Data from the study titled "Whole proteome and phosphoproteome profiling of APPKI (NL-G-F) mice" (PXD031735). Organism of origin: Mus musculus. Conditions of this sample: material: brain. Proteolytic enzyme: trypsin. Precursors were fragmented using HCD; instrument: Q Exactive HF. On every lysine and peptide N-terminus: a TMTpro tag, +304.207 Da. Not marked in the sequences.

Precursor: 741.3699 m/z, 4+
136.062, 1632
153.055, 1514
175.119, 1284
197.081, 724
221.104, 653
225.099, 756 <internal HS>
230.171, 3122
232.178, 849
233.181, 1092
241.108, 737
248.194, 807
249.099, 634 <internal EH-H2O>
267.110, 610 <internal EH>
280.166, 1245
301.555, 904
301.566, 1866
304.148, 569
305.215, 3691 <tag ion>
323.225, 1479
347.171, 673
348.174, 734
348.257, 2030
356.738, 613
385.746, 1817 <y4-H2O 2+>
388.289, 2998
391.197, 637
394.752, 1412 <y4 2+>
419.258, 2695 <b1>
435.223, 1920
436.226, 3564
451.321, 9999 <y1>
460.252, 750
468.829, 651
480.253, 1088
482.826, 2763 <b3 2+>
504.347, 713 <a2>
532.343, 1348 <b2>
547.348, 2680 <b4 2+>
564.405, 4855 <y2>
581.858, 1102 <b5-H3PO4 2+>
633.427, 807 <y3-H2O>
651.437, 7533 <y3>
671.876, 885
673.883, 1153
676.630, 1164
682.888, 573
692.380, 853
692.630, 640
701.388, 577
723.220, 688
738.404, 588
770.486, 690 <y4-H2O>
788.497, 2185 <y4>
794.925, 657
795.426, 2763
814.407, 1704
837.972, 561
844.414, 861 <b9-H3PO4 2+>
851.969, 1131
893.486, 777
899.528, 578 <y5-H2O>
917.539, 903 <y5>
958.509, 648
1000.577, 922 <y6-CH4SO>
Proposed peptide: NLKES(ph)S(ph)DENLM(ox)EHSLK
Chance of being right: 0.99
Alternative assignments: -
Mods: phosphorylation on S5, phosphorylation on S6 and oxidation on M11
Chemical formula: C101[13C]21H205N25[15N]6O46P2S
Calculated monoisotopic mass: 2961.4378 Da
Protein match: Bone morphogenetic protein receptor type-2 (Bmpr2, O35607)
Position in protein: 676-691
Precursor neutral mass: 2961.450 Da
Order not fixed by the main ion series: S5-M11